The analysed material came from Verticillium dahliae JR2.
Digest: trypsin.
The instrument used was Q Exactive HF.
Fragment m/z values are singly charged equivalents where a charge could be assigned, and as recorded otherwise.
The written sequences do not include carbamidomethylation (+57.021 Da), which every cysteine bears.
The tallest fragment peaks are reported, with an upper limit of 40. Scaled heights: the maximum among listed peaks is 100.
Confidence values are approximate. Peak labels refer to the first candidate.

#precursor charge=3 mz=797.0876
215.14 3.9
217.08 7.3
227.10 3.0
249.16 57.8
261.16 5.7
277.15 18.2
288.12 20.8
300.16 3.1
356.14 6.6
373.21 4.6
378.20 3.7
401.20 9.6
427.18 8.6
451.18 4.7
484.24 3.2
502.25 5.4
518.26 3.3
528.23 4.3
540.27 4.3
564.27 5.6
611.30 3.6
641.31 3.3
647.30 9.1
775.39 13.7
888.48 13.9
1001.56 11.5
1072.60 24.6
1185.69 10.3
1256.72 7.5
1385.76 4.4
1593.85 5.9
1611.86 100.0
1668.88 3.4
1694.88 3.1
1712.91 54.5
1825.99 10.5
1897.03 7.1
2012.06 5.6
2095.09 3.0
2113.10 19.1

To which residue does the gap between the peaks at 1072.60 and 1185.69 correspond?
The interval measures 113.09 and matches leucine or isoleucine (L/I), residue mass 113.08.

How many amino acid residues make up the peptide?
Number of residues: 22.

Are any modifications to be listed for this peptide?
Modifications to report: none.

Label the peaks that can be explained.
215.14 (internal-IT), 217.08 (internal-TD), 227.10 (internal-PE), 249.16 (a2), 261.16 (y3), 277.15 (b2), 288.12 (internal-TDA), 300.16 (internal-DAI), 356.14 (internal-PEE), 378.20 (b3), 401.20 (internal-ITDA), 427.18 (internal-PEEA), 518.26 (y5), 540.27 (internal-PEEAI), 564.27 (b5), 611.30 (internal-PEEAIA), 647.30 (y6), 775.39 (y7), 888.48 (y8), 1001.56 (y9), 1072.60 (y10), 1185.69 (y11), 1256.72 (y12), 1385.76 (y13), 1593.85 (y15-H2O), 1611.86 (y15), 1712.91 (y16), 1825.99 (y17), 1897.03 (y18), 2012.06 (y19), 2095.09 (y20-H2O), 2113.10 (y20)

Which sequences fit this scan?
YITDAITPEEAIALLKEQEGGK (high, 99%)

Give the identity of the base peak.
For m/z 1611.86, the assignment is y15: the last 15 residues (PEEAIALLKEQEGGK), charge 1+.

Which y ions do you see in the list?
y3, y5, y6, y7, y8, y9, y10, y11, y12, y13, y15, y16, y17, y18, y19 and y20.

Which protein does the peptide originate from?
Mandelate racemase/muconate lactonizing enzyme C-terminal domain-containing protein (BJF96_g3014, A0A2J8F7A9), residues 153 to 174.